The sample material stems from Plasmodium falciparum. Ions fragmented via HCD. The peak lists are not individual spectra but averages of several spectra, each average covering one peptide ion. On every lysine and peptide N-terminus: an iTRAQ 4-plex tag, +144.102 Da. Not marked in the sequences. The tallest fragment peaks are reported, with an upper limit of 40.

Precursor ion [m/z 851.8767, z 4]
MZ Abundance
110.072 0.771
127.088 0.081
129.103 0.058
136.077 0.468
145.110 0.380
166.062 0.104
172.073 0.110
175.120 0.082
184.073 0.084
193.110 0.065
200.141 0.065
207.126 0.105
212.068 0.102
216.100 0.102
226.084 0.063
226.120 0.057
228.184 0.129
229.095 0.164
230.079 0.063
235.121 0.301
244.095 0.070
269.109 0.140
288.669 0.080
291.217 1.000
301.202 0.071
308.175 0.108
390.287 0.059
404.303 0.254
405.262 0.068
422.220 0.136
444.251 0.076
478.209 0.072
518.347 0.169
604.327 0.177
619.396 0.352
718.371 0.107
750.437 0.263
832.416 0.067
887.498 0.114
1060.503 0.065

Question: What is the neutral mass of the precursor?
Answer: The neutral mass is 3403.478 Da, from (m/z − 1.00728) × 4.

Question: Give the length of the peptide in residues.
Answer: Peptide length = 25 residues.

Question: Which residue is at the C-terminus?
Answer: Lysine, i.e. K.

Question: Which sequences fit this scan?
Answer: YNS[Phospho]LNNNNYPHQDMNQTNMHMTNIK (confidence 99%)

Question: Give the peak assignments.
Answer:
110.07  imm H
136.08  imm Y
145.11  tag ion
207.13  int. PH-28
216.10  int. TN
229.10  int. NN
235.12  int. PH
244.10  int. QD
269.11  int. MH
291.22  y1
308.18  b1
404.30  y2
422.22  b2
444.25  y6(2+)
478.21  int. PHQD
518.35  y3
604.33  b4-98
619.40  y4
718.37  b5-98
750.44  y5
832.42  b6-98
887.50  y6
1060.50  b8-98